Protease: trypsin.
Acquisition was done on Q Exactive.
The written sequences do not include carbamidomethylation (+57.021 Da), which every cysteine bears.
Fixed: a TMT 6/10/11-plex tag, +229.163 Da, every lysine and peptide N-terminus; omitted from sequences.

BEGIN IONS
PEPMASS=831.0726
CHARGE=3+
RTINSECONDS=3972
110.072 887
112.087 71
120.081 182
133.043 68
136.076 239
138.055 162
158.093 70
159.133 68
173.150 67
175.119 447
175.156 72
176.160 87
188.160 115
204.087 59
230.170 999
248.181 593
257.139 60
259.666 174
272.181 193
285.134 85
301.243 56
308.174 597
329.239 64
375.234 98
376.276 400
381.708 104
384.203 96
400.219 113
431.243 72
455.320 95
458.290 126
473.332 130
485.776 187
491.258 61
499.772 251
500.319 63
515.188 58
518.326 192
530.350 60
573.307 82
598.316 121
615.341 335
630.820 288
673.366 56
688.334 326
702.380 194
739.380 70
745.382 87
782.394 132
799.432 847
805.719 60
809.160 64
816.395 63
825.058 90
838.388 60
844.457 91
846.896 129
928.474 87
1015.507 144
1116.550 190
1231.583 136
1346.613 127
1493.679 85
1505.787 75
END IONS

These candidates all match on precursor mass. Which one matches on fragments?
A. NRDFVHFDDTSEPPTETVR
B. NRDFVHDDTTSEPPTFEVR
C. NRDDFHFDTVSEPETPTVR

Answer: A
The number of matched b and y ions is 21 for A, 8 for B and 11 for C.

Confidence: almost certain
Marked peaks: 110.07 (immonium H), 112.09 (immonium R-NH3), 120.08 (immonium F), 158.09 (y1-NH3+), 175.12 (y1+), 230.17 (whole tag), 257.14 (int. HF-CO), 285.13 (int. HF), 308.17 (b3++), 375.23 (y3+), 381.71 (b4++), 384.20 (int. FVH), 400.22 (y7++), 431.24 (b5++), 491.26 (b6-NH3++), 499.77 (b6++), 500.32 (b2+), 515.19 (int. HFDD), 573.31 (b7++), 598.32 (b3-NH3+), 615.34 (b3+), 630.82 (b8++), 688.33 (b9++), 702.38 (y6+), 745.38 (b4-NH3+), 799.43 (y7+), 838.39 (b12-NH3++), 844.46 (b5-NH3+), 846.90 (b12++), 928.47 (y8+), 1015.51 (y9+), 1116.55 (y10+), 1231.58 (y11+), 1346.61 (y12+), 1493.68 (y13+)